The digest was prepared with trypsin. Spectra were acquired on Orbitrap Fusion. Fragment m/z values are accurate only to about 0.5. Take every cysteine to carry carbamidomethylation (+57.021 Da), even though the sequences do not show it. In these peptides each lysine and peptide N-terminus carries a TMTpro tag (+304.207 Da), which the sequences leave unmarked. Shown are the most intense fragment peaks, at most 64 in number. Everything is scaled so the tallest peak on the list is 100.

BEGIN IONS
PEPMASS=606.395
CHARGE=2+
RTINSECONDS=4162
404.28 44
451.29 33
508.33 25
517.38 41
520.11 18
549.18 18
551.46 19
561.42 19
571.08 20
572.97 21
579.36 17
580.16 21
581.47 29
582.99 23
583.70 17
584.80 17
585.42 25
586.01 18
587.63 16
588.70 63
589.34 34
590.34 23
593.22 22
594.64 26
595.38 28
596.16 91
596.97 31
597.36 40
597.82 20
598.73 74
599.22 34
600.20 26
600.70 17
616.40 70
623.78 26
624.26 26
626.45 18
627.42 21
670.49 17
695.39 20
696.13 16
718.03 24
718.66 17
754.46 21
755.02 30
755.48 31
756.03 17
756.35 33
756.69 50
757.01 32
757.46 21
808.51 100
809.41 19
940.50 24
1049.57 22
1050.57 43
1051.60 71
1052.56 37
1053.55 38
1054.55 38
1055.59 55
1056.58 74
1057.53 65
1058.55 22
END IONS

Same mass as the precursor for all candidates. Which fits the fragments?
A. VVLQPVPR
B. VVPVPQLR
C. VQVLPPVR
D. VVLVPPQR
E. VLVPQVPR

E
The b and y ions that match come to 5 for A, 3 for B, 3 for C, 4 for D and 7 for E.

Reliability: 0.95
Matched peaks: b_1 at 404.28, b_2 at 517.38, y_5-NH3 at 579.36, y_5 at 596.16, y_5 isotope at 596.97, b_3 at 616.40, y_6 at 695.39, y_7 at 808.51, y_7 isotope at 809.41